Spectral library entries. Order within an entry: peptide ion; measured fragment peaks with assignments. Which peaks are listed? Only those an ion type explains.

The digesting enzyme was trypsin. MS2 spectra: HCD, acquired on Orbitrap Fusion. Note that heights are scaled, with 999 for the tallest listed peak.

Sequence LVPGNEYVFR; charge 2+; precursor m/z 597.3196
185.165 = 287 <a2+>
491.244 = 999 <y8++>
584.321 = 353 <y4+>
713.359 = 204 <y5+>
827.407 = 236 <y6+>
884.427 = 672 <y7+>
981.480 = 647 <y8+>
Assignment confidence: confident

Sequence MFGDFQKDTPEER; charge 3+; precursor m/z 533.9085
158.092 = 40 <y1-NH3+>
171.113 = 51 <int TP-CO>
175.119 = 342 <y1+>
177.102 = 55 <int FG-CO>
199.108 = 62 <int TP>
205.097 = 67 <int FG>
227.103 = 44 <int PE>
235.108 = 87 <int DF-CO>
251.122 = 999 <a2+>
263.102 = 44 <int DF>
265.633 = 59 <y4++>
276.135 = 229 <int FQ>
279.116 = 91 <b2+>
304.162 = 519 <y2+>
320.124 = 494 <int FGD>
437.719 = 89 <y7++>
448.183 = 45 <int GDFQ>
467.191 = 52 <int FGDF>
492.741 = 111 <y8-H2O++>
493.236 = 156 <y8-NH3++>
501.745 = 46 <y8++>
513.231 = 75 <y4-NH3+>
519.257 = 42 <int DFQK>
530.258 = 590 <y4+>
575.281 = 198 <y9++>
613.295 = 42 <y5-H2O+>
631.305 = 848 <y5+>
632.794 = 99 <y10++>
652.791 = 70 <y11-NH3++>
661.305 = 438 <y11++>
726.330 = 80 <y12-NH3++>
728.323 = 76 <y6-H2O+>
734.840 = 427 <y12++>
746.331 = 883 <y6+>
874.426 = 674 <y7+>
985.463 = 91 <y8-NH3+>
1002.483 = 215 <y8+>
Assignment confidence: confident